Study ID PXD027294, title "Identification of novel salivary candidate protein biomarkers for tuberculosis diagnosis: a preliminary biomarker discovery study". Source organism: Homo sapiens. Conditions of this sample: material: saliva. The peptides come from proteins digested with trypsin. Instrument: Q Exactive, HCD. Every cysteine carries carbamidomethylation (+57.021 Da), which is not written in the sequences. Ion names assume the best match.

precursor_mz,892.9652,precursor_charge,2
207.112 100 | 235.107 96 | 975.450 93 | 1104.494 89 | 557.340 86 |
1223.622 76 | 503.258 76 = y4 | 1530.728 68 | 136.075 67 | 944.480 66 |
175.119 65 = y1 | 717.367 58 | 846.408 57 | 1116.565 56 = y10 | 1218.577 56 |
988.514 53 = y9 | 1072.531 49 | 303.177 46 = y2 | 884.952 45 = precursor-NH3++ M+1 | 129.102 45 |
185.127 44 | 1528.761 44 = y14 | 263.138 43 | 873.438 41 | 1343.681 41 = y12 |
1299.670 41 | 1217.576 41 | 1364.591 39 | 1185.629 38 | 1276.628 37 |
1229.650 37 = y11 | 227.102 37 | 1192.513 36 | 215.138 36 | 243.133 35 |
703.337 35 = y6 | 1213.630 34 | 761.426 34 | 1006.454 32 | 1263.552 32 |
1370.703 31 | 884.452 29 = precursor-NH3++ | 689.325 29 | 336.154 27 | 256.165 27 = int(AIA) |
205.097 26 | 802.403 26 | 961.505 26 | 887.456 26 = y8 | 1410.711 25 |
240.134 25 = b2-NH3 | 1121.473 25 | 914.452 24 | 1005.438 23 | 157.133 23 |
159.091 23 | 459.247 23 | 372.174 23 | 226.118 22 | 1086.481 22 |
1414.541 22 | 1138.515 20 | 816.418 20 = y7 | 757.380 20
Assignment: KQNANLQTAIAEAEQR, 99%
Molecular formula: C73H125N25O27
Theoretical neutral mass: 1783.9177 Da
Mass error: -1.0 ppm
Matched intensity: 23%
Bond coverage: 11 of 15
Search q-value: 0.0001
Protein match: Keratin, type II cytoskeletal 2 oral (KRT76, Q01546)
Organism: Homo sapiens
Neutral mass: 1783.916 Da
Residues the ladder does not order: K1-Q2, N3-A4, A11-E12, A13-E14